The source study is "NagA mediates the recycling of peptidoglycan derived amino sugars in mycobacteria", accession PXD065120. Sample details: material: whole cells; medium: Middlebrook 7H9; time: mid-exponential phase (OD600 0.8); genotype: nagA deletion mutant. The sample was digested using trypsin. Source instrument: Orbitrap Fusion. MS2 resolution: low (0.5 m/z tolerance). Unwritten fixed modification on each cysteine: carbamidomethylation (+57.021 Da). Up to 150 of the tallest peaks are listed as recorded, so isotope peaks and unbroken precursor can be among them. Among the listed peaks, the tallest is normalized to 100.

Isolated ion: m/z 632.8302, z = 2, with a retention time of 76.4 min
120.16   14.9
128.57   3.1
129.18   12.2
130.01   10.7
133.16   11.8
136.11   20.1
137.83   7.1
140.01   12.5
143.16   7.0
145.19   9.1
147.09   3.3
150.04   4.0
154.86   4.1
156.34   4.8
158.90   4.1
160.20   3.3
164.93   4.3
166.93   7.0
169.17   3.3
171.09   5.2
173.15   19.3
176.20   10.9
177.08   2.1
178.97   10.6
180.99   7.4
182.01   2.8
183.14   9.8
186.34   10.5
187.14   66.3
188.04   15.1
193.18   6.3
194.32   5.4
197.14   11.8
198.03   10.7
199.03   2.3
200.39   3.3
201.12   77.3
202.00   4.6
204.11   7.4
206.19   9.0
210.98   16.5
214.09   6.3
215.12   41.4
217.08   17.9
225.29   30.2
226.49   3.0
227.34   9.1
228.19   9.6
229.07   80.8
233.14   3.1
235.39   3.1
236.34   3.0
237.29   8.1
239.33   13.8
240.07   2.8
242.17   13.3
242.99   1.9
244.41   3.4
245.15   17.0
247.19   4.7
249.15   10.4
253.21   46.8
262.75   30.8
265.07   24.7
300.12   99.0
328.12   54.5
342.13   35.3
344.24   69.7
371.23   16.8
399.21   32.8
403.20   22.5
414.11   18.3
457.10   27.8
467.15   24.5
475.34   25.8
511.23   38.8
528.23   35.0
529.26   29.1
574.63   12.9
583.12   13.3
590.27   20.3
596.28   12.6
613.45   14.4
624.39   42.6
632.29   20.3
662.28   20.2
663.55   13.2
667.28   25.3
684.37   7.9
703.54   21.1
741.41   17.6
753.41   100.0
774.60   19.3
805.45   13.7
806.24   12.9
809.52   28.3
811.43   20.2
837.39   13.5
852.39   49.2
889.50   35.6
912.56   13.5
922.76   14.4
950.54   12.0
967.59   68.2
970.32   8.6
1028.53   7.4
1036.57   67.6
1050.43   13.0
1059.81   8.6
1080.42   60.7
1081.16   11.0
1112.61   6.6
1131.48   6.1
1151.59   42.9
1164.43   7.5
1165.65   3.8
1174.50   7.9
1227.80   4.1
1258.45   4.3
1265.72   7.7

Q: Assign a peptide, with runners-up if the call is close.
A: LDFDALNSTIR, very high, 99%

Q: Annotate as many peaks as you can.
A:
b2: 229.07
a2: 201.12
y9: 1036.57
y10: 1151.59
y8: 889.50
y6: 703.54
y5: 590.27
y7: 774.60
y3-H2O: 371.23
b2-H2O: 210.98
imm. F: 120.16

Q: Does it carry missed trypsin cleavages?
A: None present.